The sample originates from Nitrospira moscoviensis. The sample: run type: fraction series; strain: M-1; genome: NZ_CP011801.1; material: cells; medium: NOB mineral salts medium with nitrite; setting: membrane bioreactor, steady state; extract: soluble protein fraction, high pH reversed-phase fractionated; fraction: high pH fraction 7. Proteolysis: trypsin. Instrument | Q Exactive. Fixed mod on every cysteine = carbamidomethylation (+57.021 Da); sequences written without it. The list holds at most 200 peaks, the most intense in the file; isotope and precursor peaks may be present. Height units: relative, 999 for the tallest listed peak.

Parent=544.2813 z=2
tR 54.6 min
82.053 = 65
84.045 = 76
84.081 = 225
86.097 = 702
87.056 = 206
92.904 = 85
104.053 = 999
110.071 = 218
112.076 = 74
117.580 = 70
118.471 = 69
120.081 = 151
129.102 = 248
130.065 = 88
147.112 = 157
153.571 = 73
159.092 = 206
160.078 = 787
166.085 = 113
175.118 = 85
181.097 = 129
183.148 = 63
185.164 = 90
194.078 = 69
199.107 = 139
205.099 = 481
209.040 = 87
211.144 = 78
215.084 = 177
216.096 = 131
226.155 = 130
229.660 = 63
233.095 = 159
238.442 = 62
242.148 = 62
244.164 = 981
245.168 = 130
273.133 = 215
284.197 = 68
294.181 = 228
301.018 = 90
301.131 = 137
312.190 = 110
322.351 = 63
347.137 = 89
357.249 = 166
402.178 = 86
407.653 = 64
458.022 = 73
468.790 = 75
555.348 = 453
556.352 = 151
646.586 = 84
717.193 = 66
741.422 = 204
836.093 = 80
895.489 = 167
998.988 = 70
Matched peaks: 147.112: y1+ | 244.164: y2+ | 357.249: y3+ | 555.348: y5+ | 741.422: y6+ | 233.095: b2+ | 347.137: b3+ | 129.102: y1-H2O+ | 226.155: y2-H2O+ | 215.084: b2-H2O+ | 205.099: a2+ | 181.097: int. PT-H2O | 183.148: int. LP-CO | 199.107: int. PT | 211.144: int. LP | 216.096: int. TN | 273.133: int. NW-CO | 294.181: int. PTL-H2O | 301.131: int. NW | 312.190: int. PTL | 402.178: int. TNW | 84.081: K-NH3 immonium | 86.097: L/I immonium | 87.056: N immonium | 104.053: M immonium | 159.092: W immonium | 245.168: y2+ isotope | 556.352: y5+ isotope
Best hit: MTNWPTLPK [firm, 99%]
Monoisotopic mass: 1086.5532 Da | Precursor mass error: -4.7 ppm | Explained intensity: 69% | Bond coverage: 6 of 8 | Protein: Glutaredoxin (grxD, A0A0K2GHQ0) | Residues: 66-74 | Observed mass: 1086.548 Da | Stretches of unproven order: M1-T2, P5-T6